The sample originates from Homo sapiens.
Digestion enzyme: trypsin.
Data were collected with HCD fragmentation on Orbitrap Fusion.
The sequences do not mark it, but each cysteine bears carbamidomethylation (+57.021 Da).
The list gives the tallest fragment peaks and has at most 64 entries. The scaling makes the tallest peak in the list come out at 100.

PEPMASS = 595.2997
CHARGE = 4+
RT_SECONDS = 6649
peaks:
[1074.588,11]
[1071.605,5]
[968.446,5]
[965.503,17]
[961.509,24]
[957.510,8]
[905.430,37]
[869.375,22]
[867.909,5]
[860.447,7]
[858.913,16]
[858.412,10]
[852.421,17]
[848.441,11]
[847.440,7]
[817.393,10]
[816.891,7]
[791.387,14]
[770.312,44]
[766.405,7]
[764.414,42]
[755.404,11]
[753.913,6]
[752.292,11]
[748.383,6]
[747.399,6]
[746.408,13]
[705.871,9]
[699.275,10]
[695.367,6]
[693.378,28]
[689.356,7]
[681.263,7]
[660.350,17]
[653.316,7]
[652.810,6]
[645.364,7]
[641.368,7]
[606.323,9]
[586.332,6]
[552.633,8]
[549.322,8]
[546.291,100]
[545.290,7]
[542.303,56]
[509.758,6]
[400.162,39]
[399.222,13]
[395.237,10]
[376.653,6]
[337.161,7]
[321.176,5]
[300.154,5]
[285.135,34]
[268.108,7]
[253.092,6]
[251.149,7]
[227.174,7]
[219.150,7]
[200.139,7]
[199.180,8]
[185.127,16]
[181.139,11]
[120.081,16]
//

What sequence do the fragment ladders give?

The precursor at m/z 595.2997 with charge 4+ has a neutral mass of 2377.170 Da.

In the y series, reading runs from the C-terminus and begins at water plus a proton (19.018):
y1 185.127: +166.109 = R(+10.01)
y2 300.154: +115.027 = D
y3 399.222: +99.068 = V
y4 546.291: +147.069 = F
y5 645.364: +99.073 = V
y6 746.408: +101.044 = T
y7 860.447: +114.039 = N
y8 961.509: +101.062 = T
y9 1074.588: +113.079 = L/I
Gap from the last y ion to MH+: 1303.59 = a gap of unknown composition

The b ladder begins at 1.007 (a proton) and is read from the N-terminus:
b2 285.135: +284.128 = a gap that could be F + H
b3 400.162: +115.027 = D
b(n) 699.275: +299.113 = a gap of unknown composition
b(n) 770.312: +71.037 = A
b(n) 869.375: +99.063 = V
b(n) 968.446: +99.071 = V

b 968.446 plus y 1074.588 differs from the neutral mass plus two protons by 336.15 = a gap of unknown composition

The steps fix <gap 284.128>D<gap 299.113>AVV<gap 336.15>LTNTVFVDR[+10.0083], where a mass stands for residues that they leave open. Mass does not tell L from I, so L stands for either.

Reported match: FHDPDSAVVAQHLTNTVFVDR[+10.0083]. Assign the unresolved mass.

284.128 Da is FH, whose residues add up to 284.127.
299.113 Da is PDS, whose residues add up to 299.112.
336.15 Da is AQH, whose residues add up to 336.155.
The peptide's calculated mass is 2377.169 Da.

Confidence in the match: 0.99
What each peak is: {"y1+": 185.127, "y2+": 300.154, "y3+": 399.222, "y4+": 546.291, "y5+": 645.364, "y6+": 746.408, "y7+": 860.447, "y8+": 961.509, "y9+": 1074.588, "y10++": 606.323, "y12++": 705.871, "y13++": 755.404, "y18+++": 660.350, "b2+": 285.135, "b3+": 400.162, "b6+": 699.275, "b7+": 770.312, "b8+": 869.375, "b9+": 968.446, "b12++": 652.810, "b15++": 816.891, "b6-H2O+": 681.263, "b7-H2O+": 752.292, "b7-H2O++": 376.653, "b16-H2O++": 858.412, "b16-NH3++": 858.913, "int. HL": 251.149, "int. HD": 253.092, "int. AQH": 337.161, "immonium F": 120.081, "b12++ isotope": 653.316, "b15++ isotope": 817.393}